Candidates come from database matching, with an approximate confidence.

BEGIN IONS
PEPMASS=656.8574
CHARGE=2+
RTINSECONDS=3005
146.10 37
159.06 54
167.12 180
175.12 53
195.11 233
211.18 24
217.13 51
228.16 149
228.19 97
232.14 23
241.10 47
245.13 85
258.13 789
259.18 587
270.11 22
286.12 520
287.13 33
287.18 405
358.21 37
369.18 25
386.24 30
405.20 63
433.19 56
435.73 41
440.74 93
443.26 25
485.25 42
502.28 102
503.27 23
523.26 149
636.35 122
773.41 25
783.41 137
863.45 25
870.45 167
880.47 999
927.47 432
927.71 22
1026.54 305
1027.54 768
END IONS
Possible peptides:
1. [+26.0157]-FLVGPDGVPVMR | medium
Neutral mass: 1311.700 Da
Ion assignments: 259.18: a2 | 927.47: y9 | 287.18: b2 | 1026.54: y10 | 870.45: y8 | 502.28: y4 | 175.12: y1 | 485.25: y4-NH3 | 435.73: y8++ | 146.10: a1 | 386.24: b3 | 443.26: b4 | 369.18: internal VGPD | 773.41: y7 | 270.11: internal GPD

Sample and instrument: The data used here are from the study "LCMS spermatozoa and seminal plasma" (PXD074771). Sample from Equus caballus. Sample details: material: seminal plasma. The digest was prepared with trypsin. Measured on Q Exactive HF (HCD).